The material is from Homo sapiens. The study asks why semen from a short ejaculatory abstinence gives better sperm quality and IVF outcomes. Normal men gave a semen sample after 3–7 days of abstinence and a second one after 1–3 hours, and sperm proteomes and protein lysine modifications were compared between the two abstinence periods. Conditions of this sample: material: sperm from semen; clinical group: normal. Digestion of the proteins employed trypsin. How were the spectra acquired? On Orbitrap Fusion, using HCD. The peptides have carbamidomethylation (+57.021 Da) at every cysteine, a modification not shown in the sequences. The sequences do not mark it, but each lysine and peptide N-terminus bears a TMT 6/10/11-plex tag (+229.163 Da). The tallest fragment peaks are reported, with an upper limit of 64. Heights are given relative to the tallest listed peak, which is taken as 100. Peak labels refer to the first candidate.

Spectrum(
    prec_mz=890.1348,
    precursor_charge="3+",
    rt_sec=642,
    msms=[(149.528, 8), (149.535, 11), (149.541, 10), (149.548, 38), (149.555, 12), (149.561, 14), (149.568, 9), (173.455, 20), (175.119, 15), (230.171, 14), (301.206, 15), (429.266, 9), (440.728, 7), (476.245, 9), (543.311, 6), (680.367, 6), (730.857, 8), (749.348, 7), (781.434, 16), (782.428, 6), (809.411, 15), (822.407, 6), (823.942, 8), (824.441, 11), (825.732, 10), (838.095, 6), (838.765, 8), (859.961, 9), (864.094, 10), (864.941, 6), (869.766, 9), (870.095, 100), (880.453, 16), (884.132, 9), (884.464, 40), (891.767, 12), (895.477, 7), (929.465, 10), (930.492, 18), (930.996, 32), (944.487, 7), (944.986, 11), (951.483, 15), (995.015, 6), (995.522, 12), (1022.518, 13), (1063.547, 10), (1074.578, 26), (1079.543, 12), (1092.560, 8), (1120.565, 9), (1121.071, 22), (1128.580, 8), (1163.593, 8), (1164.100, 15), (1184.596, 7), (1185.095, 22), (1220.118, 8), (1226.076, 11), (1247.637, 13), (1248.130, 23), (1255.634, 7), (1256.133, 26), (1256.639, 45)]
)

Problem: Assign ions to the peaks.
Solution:
175.119 y1+ +R
781.434 y8+
823.942 y17++
930.492 y20++ +AAA
995.015 y21++ +E
1063.547 y22++ +H
1120.565 y24++ +GG
1184.596 y25++ +Q
301.206 b1+ +A
429.266 b2+ +Q
543.311 b4+ +GG
680.367 b5+ +H
809.411 b6+ +E
880.453 b7+ +A
440.728 b7++
951.483 b8+ +A
476.245 b8++
1022.518 b9+ +A
1079.543 b10+ +G
944.487 b18++
1092.560 b21++ +PAQ
1163.593 b23++ +AA
1247.637 b25++ +PA
1074.578 y11-NH3+
730.857 b14-H2O++
884.132 prec-H2O+++
884.464 prec-NH3+++
230.171 intact tag
824.441 y17++ 13C
930.996 y20++ 13C
944.986 b18++ 13C
995.522 y21++ 13C
1121.071 y24++ 13C
1164.100 b23++ 13C
1248.130 b25++ 13C

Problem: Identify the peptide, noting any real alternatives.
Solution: AQGGHEAAAGPQSSVPGRPAQAAPAR (99%)

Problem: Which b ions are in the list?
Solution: b1, b2, b4, b5, b6, b7, b8, b9, b10, b18, b21, b23 and b25.